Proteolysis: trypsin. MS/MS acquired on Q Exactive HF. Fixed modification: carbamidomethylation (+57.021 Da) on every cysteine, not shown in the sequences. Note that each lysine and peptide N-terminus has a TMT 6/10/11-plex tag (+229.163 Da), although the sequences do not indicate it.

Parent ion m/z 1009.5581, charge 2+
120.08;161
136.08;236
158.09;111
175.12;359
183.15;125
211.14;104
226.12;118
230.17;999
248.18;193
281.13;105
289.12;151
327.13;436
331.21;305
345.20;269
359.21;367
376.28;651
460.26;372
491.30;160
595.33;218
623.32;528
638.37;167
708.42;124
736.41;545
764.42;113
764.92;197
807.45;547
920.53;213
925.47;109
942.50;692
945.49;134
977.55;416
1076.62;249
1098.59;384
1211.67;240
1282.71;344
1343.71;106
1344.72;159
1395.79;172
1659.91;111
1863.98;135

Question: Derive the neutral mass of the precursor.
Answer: First m/z − 1.00728, then × 2: 2017.102 Da.

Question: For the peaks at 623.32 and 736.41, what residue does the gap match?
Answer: It works out to 113.09, which fits leucine or isoleucine (L/I) (residue mass 113.08).

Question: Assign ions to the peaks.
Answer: y1+ 175.12, y3+ 331.21, y10+ 942.50, y12+ 1098.59, y13+ 1211.67, y14+ 1282.71, y15+ 1395.79, y17+ 1659.91, b1+ 359.21, b2+ 460.26, b3+ 623.32, b4+ 736.41, b5+ 807.45, b6+ 920.53, b7+ 977.55, b8+ 1076.62, y1-NH3+ 158.09, y10-NH3+ 925.47, a3+ 595.33, a4+ 708.42, int(PGA) 226.12, immonium Y 136.08, whole tag 230.17

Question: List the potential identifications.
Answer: ETYLALGVPGASVAEGVR - 99%

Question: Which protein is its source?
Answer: C-phycocyanin beta subunit (cpcB1, P06539), residues 116 to 133 (other genes whose proteins hold it: 1).

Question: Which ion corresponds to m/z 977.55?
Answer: The annotation at m/z 977.55 is b7+, which stands for the first 7 residues (ETYLALG), charge 1+.

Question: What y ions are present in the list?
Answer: y1, y3, y10, y12, y13, y14, y15 and y17.